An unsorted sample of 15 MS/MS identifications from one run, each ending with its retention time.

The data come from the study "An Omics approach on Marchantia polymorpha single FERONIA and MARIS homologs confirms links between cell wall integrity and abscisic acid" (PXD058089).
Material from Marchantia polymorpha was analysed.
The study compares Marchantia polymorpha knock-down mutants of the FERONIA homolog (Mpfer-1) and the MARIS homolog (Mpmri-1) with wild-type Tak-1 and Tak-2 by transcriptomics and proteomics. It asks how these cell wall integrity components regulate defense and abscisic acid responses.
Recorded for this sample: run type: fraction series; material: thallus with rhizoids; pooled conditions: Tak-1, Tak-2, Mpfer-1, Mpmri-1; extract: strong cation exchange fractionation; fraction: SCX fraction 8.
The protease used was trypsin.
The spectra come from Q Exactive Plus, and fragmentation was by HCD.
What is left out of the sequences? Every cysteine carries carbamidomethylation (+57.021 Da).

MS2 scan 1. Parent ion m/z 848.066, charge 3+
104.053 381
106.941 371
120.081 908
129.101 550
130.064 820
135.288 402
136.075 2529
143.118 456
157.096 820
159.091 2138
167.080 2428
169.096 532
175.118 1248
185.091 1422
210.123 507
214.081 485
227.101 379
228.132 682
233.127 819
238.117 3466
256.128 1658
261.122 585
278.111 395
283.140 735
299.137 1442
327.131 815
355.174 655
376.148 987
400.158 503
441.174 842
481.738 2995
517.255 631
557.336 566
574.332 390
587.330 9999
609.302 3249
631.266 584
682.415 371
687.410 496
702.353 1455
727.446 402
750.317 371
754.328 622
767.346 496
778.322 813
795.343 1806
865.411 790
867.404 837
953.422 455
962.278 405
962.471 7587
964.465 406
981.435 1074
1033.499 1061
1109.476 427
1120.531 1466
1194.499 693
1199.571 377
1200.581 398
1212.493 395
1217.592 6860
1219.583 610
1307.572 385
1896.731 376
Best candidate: YYNPAWWSGSIPSAPYDPMALR
Probability: 0.99
Identified fragments: 104.053 = Imm-M, 136.075 = Imm-Y, 157.096 = int(PS-CO), 159.091 = Imm-W, 167.080 = int(PS-H2O), 169.096 = int(PA), 175.118 = y1, 185.091 = int(PS), 233.127 = int(PY-CO), 238.117 = int(PSA-H2O), 256.128 = int(PSA), 261.122 = int(PY), 278.111 = int(YN), 283.140 = int(NPA), 299.137 = a2, 327.131 = b2, 355.174 = int(PAW), 376.148 = int(PYD), 441.174 = b3, 481.738 = y8 2+, 517.255 = y9 2+, 587.330 = y5, 609.302 = y11 2+, 631.266 = int(PSAPYD), 702.353 = y6, 767.346 = a6, 778.322 = b6-NH3, 795.343 = b6, 865.411 = y7, 953.422 = a7, 962.471 = y8, 981.435 = b7, 1033.499 = y9, 1120.531 = y10, 1194.499 = b10-H2O, 1199.571 = y11-H2O, 1200.581 = y11-NH3, 1212.493 = b10, 1217.592 = y11, 1307.572 = b11-H2O
Retention time: 94.5 min

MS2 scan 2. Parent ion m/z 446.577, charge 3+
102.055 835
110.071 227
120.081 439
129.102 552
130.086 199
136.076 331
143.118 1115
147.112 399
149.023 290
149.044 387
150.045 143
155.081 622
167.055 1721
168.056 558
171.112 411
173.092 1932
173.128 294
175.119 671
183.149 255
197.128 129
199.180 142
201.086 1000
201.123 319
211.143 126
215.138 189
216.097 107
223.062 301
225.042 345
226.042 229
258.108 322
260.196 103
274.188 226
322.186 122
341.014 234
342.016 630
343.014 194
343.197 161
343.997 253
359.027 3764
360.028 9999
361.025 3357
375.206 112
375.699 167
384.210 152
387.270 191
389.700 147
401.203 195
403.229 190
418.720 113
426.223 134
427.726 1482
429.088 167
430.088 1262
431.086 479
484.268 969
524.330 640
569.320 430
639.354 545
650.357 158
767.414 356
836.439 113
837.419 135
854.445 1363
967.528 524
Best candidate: AEGIISQDHLVR
Probability: 0.99
Identified fragments: 102.055 = Imm-E, 110.071 = Imm-H, 173.092 = a2, 175.119 = y1, 201.086 = b2, 258.108 = b3, 274.188 = y2, 375.206 = y6-H2O 2+, 375.699 = y6-NH3 2+, 384.210 = y6 2+, 387.270 = y3, 418.720 = y7-H2O 2+, 427.726 = y7 2+, 524.330 = y4, 569.320 = y10 2+, 639.354 = y5, 767.414 = y6, 836.439 = y7-H2O, 837.419 = y7-NH3, 854.445 = y7, 967.528 = y8
Retention time: 49.1 min

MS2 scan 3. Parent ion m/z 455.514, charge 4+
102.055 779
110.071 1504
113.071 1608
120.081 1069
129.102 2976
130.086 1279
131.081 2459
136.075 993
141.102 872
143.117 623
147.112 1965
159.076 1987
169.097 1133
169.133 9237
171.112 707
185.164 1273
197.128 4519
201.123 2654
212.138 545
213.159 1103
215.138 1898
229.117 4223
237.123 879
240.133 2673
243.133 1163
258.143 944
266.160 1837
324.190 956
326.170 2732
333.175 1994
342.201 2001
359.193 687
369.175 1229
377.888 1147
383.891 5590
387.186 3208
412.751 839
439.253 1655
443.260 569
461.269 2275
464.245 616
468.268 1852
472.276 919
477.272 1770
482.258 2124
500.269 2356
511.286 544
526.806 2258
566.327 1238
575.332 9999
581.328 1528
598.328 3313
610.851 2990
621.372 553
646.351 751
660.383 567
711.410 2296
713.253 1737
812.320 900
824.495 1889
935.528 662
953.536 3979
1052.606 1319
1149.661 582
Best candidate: GTVEIVAPVELIHKGEK
Probability: 0.99
Identified fragments: 102.055 = Imm-E, 110.071 = Imm-H, 129.102 = y1-H2O, 130.086 = y1-NH3, 131.081 = a2, 141.102 = int(AP-CO), 143.117 = int(VA-CO), 147.112 = y1, 159.076 = b2, 169.097 = int(AP), 169.133 = int(PV-CO), 171.112 = int(VA), 185.164 = int(IV-CO), 197.128 = int(PV), 201.123 = int(TV), 213.159 = int(IV), 215.138 = int(EI-CO), 229.117 = int(VE), 240.133 = b3-H2O, 243.133 = int(EI), 258.143 = b3, 266.160 = int(HK), 324.190 = int(VEI-H2O), 326.170 = int(PVE), 333.175 = y3, 342.201 = int(VEI), 359.193 = a4, 369.175 = b4-H2O, 383.891 = y10 3+, 387.186 = b4, 412.751 = y7 2+, 439.253 = int(PVEL), 443.260 = y4-H2O, 461.269 = y4, 468.268 = y8-H2O 2+, 472.276 = a5, 477.272 = y8 2+, 482.258 = b5-H2O, 500.269 = b5, 526.806 = y9 2+, 566.327 = y10-H2O 2+, 575.332 = y10 2+, 581.328 = b6-H2O, 598.328 = y5, 610.851 = y11 2+, 660.383 = y12 2+, 711.410 = y6, 824.495 = y7, 935.528 = y8-H2O, 953.536 = y8, 1052.606 = y9, 1149.661 = y10
Retention time: 73.7 min

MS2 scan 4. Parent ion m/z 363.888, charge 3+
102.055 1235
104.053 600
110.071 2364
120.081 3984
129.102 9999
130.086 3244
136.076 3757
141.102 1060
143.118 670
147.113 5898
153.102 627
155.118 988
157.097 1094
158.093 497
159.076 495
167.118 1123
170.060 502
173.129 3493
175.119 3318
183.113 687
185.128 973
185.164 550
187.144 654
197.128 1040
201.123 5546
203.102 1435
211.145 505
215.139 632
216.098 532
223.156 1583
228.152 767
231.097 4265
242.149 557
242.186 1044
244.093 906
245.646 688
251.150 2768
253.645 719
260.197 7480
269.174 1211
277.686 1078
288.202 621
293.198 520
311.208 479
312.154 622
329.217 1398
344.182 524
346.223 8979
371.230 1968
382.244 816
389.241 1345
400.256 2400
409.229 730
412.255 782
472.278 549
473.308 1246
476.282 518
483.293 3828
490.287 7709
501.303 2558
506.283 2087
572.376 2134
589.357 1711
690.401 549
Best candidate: KSIATVTELK
Probability: 0.99
Identified fragments: 102.055 = Imm-E, 129.102 = y1-H2O, 130.086 = y1-NH3, 147.113 = y1, 242.149 = b5-H2O 2+, 242.186 = y2-H2O, 245.646 = y4 2+, 260.197 = y2, 311.208 = b3-H2O, 329.217 = b3, 344.182 = int(TEL), 371.230 = y3-H2O, 382.244 = b4-H2O, 389.241 = y3, 400.256 = b4, 472.278 = b9 2+, 473.308 = a5, 483.293 = b5-H2O, 490.287 = y4, 501.303 = b5, 589.357 = y5, 690.401 = y6
Retention time: 36.4 min

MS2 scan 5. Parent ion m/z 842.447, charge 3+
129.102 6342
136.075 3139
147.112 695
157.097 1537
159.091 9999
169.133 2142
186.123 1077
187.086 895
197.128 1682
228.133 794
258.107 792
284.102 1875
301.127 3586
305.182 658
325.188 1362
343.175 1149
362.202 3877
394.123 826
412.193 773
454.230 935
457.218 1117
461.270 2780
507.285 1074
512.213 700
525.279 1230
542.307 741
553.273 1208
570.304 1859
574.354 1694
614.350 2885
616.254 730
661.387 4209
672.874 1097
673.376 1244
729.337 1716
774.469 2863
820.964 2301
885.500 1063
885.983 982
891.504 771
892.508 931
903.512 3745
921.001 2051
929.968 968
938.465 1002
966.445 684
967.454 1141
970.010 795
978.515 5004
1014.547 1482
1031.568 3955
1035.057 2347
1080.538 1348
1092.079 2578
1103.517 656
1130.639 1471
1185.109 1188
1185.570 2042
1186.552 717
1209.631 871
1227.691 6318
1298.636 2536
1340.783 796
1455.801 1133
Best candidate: GVWNLDAEGKDLPVQELSIVGGTK
Probability: 0.99
Identified fragments: 129.102 = a2, 147.112 = y1, 157.097 = b2, 159.091 = Imm-W, 169.133 = int(PV-CO), 186.123 = int(GK), 197.128 = int(PV), 228.133 = int(NL), 258.107 = int(QE), 301.127 = int(WN), 305.182 = y3, 325.188 = int(PVQ), 343.175 = b3, 362.202 = y4, 454.230 = int(PVQE), 457.218 = b4, 461.270 = y5, 507.285 = y10-H2O 2+, 542.307 = a5, 553.273 = b5-NH3, 570.304 = b5, 574.354 = y6, 614.350 = y12 2+, 661.387 = y7, 774.469 = y8, 820.964 = y16 2+, 903.512 = y9, 921.001 = y18 2+, 970.010 = y19-NH3 2+, 978.515 = y19 2+, 1014.547 = y10-NH3, 1031.568 = y10, 1035.057 = y20 2+, 1092.079 = y21 2+, 1130.639 = y11, 1185.109 = y22 2+, 1227.691 = y12, 1298.636 = b12, 1340.783 = y13, 1455.801 = y14
Retention time: 88.2 min

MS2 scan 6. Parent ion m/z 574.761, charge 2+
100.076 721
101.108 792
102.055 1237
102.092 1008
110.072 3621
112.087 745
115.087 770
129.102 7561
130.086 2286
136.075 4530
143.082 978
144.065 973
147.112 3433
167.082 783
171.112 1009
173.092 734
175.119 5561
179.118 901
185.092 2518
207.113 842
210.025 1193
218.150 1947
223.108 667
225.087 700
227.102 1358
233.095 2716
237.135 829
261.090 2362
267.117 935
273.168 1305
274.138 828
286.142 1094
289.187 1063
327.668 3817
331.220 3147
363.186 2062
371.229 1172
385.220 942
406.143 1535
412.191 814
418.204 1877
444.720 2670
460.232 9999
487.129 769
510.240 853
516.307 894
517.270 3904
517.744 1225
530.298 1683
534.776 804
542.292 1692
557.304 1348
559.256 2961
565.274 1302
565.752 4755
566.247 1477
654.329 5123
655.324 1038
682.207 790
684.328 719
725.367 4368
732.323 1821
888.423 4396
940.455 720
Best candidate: EMYAHVNER
Probability: 0.99
Identified fragments: 102.055 = a1, 110.072 = Imm-H, 112.087 = Imm-R-NH3, 136.075 = Imm-Y, 175.119 = y1, 233.095 = a2, 237.135 = int(HV), 261.090 = b2, 327.668 = y5 2+, 363.186 = y6 2+, 406.143 = b3-H2O, 418.204 = y3, 444.720 = y7 2+, 510.240 = y8 2+, 517.270 = y4, 565.752 = precursor-H2O 2+, 566.247 = precursor-NH3 2+, 654.329 = y5, 725.367 = y6, 888.423 = y7
Retention time: 22.7 min

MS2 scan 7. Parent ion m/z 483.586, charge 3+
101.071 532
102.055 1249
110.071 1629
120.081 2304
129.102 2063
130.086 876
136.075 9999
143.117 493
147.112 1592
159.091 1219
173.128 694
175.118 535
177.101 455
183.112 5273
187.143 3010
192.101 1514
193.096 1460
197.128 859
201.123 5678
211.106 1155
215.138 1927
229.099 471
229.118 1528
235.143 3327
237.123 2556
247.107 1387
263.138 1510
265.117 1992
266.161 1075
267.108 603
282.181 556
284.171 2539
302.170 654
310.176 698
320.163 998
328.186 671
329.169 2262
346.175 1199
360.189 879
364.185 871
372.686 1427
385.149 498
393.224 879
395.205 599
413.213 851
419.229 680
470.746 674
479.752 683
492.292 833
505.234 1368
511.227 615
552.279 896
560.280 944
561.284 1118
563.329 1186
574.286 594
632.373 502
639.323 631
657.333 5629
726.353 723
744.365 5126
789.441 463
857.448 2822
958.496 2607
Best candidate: EVVYTLSPFEHK
Probability: 0.99
Identified fragments: 102.055 = a1, 110.071 = Imm-H, 120.081 = Imm-F, 129.102 = y1-H2O, 130.086 = y1-NH3, 136.075 = Imm-Y, 147.112 = y1, 187.143 = int(TL-CO), 197.128 = int(TL-H2O), 201.123 = a2, 211.106 = b2-H2O, 215.138 = int(TL), 229.118 = b2, 235.143 = int(VY-CO), 237.123 = int(YT-CO), 247.107 = int(YT-H2O), 263.138 = int(VY), 265.117 = int(YT), 266.161 = y2-H2O, 267.108 = int(EH), 284.171 = y2, 302.170 = int(TLS), 310.176 = b3-H2O, 320.163 = y5-H2O 2+, 328.186 = b3, 329.169 = y5 2+, 346.175 = int(VYT-H2O), 364.185 = int(VYT), 372.686 = y6 2+, 395.205 = y3-H2O, 413.213 = y3, 470.746 = y8-H2O 2+, 479.752 = y8 2+, 511.227 = int(PFEH), 552.279 = y9-H2O 2+, 560.280 = y4, 561.284 = y9 2+, 574.286 = b5-H2O, 639.323 = y5-H2O, 657.333 = y5, 726.353 = y6-H2O, 744.365 = y6, 857.448 = y7, 958.496 = y8
Retention time: 71.7 min

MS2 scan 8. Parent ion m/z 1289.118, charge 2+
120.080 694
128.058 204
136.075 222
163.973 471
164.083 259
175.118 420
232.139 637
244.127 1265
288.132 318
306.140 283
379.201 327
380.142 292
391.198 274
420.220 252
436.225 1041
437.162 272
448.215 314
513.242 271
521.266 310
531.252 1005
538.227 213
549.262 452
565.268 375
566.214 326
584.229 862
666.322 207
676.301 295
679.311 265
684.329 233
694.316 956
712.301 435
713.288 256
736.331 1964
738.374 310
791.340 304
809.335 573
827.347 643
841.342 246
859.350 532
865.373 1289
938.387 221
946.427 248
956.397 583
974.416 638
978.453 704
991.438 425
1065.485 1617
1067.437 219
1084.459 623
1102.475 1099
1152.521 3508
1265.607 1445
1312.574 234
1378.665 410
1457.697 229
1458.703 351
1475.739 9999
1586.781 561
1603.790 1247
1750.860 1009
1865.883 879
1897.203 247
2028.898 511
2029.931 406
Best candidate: SGVFGTYDFQPLLSSLEGNEGFGR
Probability: 0.99
Identified fragments: 120.080 = Imm-F, 136.075 = Imm-Y, 175.118 = y1, 232.139 = y2, 244.127 = b3, 288.132 = int(FGT-H2O), 306.140 = int(FGT), 379.201 = y3, 380.142 = int(TYD), 391.198 = b4, 420.220 = a5, 436.225 = y4, 437.162 = int(GTYD), 448.215 = b5, 521.266 = a6, 531.252 = b6-H2O, 549.262 = b6, 565.268 = y5, 679.311 = y6, 694.316 = b7-H2O, 736.331 = y7, 738.374 = y14 2+, 809.335 = b8-H2O, 827.347 = b8, 865.373 = y8, 946.427 = a9, 956.397 = b9-H2O, 974.416 = b9, 978.453 = y9, 1065.485 = y10, 1084.459 = b10-H2O, 1102.475 = b10, 1152.521 = y11, 1265.607 = y12, 1458.703 = y14-NH3, 1475.739 = y14, 1586.781 = y15-NH3, 1603.790 = y15, 1750.860 = y16, 1865.883 = y17
Retention time: 98.2 min

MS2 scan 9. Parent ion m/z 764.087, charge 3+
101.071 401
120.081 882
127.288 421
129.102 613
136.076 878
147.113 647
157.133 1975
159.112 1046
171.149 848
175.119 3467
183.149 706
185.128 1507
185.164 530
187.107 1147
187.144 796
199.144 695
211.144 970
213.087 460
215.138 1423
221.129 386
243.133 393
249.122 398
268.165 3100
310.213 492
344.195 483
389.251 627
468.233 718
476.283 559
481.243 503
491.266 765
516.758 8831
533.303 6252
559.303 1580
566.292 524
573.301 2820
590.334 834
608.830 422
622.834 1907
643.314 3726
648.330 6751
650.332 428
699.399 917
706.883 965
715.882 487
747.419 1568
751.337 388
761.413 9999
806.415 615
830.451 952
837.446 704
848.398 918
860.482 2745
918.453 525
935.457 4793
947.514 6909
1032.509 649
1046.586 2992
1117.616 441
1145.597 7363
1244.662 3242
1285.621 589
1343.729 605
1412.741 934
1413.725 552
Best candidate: AIANALHDEPIVVSVLDGSTIR
Probability: 0.99
Identified fragments: 157.133 = a2, 159.112 = int(VS-CO), 171.149 = int(VV-CO), 175.119 = y1, 183.149 = int(PI-CO), 185.128 = b2, 187.107 = int(VS), 187.144 = int(TI-CO), 199.144 = int(VV), 211.144 = int(PI), 215.138 = int(TI), 310.213 = int(PIV), 389.251 = y3, 468.233 = b9 2+, 476.283 = y4, 516.758 = b10 2+, 533.303 = y5, 573.301 = b11 2+, 622.834 = b12 2+, 648.330 = y6, 706.883 = b14-H2O 2+, 715.882 = b14 2+, 761.413 = y7, 806.415 = b8, 860.482 = y8, 935.457 = b9, 947.514 = y9, 1032.509 = b10, 1046.586 = y10, 1145.597 = b11, 1244.662 = b12, 1343.729 = b13, 1412.741 = b14-H2O, 1413.725 = b14-NH3
Retention time: 88.3 min

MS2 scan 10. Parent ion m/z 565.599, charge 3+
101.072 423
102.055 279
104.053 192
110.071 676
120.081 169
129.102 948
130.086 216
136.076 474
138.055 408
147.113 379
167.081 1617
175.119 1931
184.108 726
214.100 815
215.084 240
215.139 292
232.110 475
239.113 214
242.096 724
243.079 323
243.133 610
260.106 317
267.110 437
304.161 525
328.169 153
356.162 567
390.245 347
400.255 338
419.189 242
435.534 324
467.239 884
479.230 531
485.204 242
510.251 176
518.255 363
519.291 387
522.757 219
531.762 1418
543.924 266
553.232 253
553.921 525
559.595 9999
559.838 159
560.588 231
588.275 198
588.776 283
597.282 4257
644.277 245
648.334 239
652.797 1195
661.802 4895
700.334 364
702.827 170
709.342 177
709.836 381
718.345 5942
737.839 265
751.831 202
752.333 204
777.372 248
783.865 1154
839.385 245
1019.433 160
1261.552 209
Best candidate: QMLEMEREEESKR
Probability: 0.99
Identified fragments: 101.072 = a1, 102.055 = Imm-E, 104.053 = Imm-M, 175.119 = y1, 215.139 = int(LE-CO), 232.110 = a2, 242.096 = b2-H2O, 243.079 = b2-NH3, 243.133 = int(LE), 260.106 = b2, 356.162 = b3-NH3, 390.245 = y3, 467.239 = y7 2+, 479.230 = y11 3+, 485.204 = b4-NH3, 519.291 = y4, 522.757 = y8-H2O 2+, 531.762 = y8 2+, 559.595 = precursor-H2O 3+, 588.275 = y9-H2O 2+, 588.776 = y9-H2O 2+ M+1, 597.282 = y9 2+, 648.334 = y5, 652.797 = y10-H2O 2+, 661.802 = y10 2+, 709.342 = y11-H2O 2+, 709.836 = y11-NH3 2+, 718.345 = y11 2+, 751.831 = b12-H2O 2+, 752.333 = b12-H2O 2+ M+1, 777.372 = y6, 783.865 = y12 2+
Retention time: 33.2 min

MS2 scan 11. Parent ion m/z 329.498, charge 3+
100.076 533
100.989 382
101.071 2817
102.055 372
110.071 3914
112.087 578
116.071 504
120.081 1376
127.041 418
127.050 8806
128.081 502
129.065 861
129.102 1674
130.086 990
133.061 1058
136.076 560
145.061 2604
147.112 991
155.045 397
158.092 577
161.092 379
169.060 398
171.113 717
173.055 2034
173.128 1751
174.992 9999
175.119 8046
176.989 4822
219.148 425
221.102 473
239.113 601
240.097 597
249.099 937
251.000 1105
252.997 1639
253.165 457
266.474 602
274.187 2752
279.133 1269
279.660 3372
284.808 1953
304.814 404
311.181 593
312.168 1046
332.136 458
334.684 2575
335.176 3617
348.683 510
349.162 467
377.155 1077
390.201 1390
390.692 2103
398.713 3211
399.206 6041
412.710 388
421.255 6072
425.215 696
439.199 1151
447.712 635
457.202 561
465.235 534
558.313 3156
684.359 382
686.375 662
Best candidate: GDQQHFVR
Probability: 0.99
Identified fragments: 101.071 = Imm-Q, 110.071 = Imm-H, 112.087 = Imm-R-NH3, 120.081 = Imm-F, 145.061 = a2, 155.045 = b2-H2O, 158.092 = y1-NH3, 173.055 = b2, 175.119 = y1, 274.187 = y2, 279.660 = y4 2+, 335.176 = y5-NH3 2+, 399.206 = y6-NH3 2+, 421.255 = y3, 465.235 = y7 2+, 558.313 = y4, 686.375 = y5
Retention time: 14.7 min

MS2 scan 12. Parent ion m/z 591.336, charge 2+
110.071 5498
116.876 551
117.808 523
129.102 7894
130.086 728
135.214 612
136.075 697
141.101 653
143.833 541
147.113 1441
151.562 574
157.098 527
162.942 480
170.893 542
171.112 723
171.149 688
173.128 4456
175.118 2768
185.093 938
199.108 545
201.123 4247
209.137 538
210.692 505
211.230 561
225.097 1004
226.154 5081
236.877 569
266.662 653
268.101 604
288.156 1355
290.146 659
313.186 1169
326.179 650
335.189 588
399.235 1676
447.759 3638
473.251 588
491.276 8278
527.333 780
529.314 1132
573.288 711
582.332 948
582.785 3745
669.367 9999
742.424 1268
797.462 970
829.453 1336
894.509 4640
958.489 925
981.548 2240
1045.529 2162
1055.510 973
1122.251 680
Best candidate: SISPKPTQPAR
Probability: 0.99
Identified fragments: 157.098 = int(SP-CO), 171.112 = int(PT-CO), 173.128 = a2, 175.118 = y1, 185.093 = int(SP), 199.108 = int(PT), 201.123 = b2, 226.154 = int(PK), 288.156 = b3, 313.186 = int(SPK), 326.179 = y3-NH3, 335.189 = y6 2+, 399.235 = y7 2+, 447.759 = y8 2+, 491.276 = y9 2+, 582.332 = precursor-H2O 2+, 669.367 = y6, 797.462 = y7, 894.509 = y8, 981.548 = y9
Probable second peptide in the scan: HSESPGNSVIR, charge 2, m/z 591.80; its peaks: 225.097 = b2, 742.424 = y7, 829.453 = y8, 958.489 = y9, 1045.529 = y10
Retention time: 19.1 min

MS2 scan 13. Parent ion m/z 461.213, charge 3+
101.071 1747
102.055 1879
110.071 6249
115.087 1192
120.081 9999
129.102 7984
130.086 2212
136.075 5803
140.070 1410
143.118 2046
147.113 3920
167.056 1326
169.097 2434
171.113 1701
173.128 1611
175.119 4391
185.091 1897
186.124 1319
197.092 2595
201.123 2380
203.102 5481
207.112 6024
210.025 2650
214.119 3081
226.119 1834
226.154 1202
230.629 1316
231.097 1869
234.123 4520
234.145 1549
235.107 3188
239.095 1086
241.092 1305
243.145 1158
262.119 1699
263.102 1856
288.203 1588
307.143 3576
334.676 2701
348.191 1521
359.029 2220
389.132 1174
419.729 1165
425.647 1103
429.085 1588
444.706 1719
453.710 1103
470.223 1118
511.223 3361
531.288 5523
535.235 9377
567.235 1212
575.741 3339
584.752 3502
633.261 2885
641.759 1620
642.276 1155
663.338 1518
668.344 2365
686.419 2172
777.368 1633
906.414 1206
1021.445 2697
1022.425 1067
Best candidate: VNFDENKPMCK
Probability: 0.99
Identified fragments: 102.055 = Imm-E, 120.081 = Imm-F, 129.102 = y1-H2O, 130.086 = y1-NH3, 147.113 = y1, 186.124 = a2, 197.092 = b2-NH3, 214.119 = b2, 307.143 = y2, 389.132 = int(PMC), 444.706 = y7-H2O 2+, 453.710 = y7 2+, 511.223 = y8 2+, 535.235 = y4, 584.752 = y9 2+, 633.261 = y10-NH3 2+, 663.338 = y5, 777.368 = y6, 906.414 = y7, 1021.445 = y8
Retention time: 33.9 min

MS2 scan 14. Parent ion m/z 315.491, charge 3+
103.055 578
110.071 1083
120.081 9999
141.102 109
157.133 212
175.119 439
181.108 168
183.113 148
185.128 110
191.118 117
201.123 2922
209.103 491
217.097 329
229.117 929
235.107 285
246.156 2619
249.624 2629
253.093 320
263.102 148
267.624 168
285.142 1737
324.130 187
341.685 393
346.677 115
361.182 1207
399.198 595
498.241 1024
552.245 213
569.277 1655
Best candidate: FDLAHDAR
Probability: 0.99
Identified fragments: 110.071 = Imm-H, 120.081 = Imm-F, 157.133 = int(LA-CO), 175.119 = y1, 181.108 = int(AH-CO), 185.128 = int(LA), 201.123 = int(DL-CO), 209.103 = int(AH), 229.117 = int(DL), 235.107 = a2, 246.156 = y2, 249.624 = y4 2+, 253.093 = int(HD), 263.102 = b2, 285.142 = y5 2+, 324.130 = int(AHD), 341.685 = y6 2+, 361.182 = y3, 399.198 = y7 2+, 498.241 = y4, 569.277 = y5
Retention time: 34.0 min

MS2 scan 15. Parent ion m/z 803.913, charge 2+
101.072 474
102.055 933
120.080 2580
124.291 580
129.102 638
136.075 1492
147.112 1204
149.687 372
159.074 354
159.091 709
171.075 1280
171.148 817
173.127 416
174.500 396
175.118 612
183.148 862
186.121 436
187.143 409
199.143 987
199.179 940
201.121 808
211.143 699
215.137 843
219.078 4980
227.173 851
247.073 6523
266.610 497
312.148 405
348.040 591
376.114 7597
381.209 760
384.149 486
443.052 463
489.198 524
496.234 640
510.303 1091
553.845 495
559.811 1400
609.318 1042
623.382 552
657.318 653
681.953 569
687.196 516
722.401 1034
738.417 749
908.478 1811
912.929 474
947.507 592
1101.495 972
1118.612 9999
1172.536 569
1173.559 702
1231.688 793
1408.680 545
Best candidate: DMELPLWLIDSFK
Probability: 0.99
Identified fragments: 102.055 = Imm-E, 120.080 = Imm-F, 129.102 = y1-H2O, 147.112 = y1, 159.091 = Imm-W, 183.148 = int(LP-CO), 199.179 = int(LI-CO), 211.143 = int(LP), 219.078 = a2, 227.173 = int(LI), 247.073 = b2, 376.114 = b3, 381.209 = y3, 489.198 = b4, 496.234 = y4, 510.303 = int(LPLW), 559.811 = y9 2+, 609.318 = y5, 623.382 = int(PLWLI), 722.401 = y6, 908.478 = y7, 1118.612 = y9, 1231.688 = y10
Retention time: 100.3 min